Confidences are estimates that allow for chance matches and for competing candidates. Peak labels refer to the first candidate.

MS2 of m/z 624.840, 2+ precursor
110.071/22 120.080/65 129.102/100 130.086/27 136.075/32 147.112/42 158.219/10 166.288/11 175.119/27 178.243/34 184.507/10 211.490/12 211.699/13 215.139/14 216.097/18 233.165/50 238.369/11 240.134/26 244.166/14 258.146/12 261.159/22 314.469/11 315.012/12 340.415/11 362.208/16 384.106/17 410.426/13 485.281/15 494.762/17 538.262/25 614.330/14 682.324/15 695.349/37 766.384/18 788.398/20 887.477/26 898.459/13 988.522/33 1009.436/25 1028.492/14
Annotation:
ion	m/z
y(1)-H2O+	129.102
Imm-F	120.080
a(2)+	233.165
y(1)+	147.112
b(8)+	988.522
Imm-Y	136.075
y(1)-NH3+	130.086
y(7)+	887.477
y(4)+	538.262
Imm-H	110.071
b(2)+	261.159
y(6)+	788.398
b(8)++	494.762
b(3)+	362.208
internal LT	215.139
Hits:
* FLTVLHYNNK, possible, 50%
* FLTVIHYNNK, possible, 50%
Mass alone cannot separate the I and L versions.

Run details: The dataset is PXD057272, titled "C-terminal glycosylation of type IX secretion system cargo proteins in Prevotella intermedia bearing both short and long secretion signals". This sample is of Prevotella intermedia ATCC 25611 = DSM 20706 origin. Protein digestion was performed with trypsin. The instrument used was Orbitrap Fusion Lumos.